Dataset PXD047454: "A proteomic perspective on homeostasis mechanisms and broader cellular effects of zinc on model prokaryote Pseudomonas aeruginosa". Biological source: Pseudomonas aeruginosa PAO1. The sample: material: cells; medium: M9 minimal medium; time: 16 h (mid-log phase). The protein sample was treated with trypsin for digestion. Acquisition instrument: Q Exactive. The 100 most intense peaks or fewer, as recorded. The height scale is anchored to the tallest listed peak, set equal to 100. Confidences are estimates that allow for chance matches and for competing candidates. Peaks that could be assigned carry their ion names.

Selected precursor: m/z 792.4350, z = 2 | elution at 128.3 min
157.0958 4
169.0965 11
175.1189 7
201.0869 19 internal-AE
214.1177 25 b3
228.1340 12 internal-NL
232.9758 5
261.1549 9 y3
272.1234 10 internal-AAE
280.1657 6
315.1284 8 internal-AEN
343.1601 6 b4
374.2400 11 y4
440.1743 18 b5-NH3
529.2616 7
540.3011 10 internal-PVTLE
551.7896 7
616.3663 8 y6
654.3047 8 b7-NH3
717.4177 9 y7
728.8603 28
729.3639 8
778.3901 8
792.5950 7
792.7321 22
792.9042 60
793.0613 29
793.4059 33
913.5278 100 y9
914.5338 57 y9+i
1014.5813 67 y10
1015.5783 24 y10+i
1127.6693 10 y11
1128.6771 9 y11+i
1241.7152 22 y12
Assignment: AAAENLTPVTLELGGK
Est. probability: 99%
PTMs: none
Formula: C69H118N18O24
Mass error: -0.8 ppm
Bond coverage: 9 of 15
Protein match: Probable coniferyl aldehyde dehydrogenase (calB, Q9I6C8)
Species: Pseudomonas aeruginosa
Neutral mass: 1582.855 Da
Order not shown by the fragments: P8-V9, L11-E12, G14-K16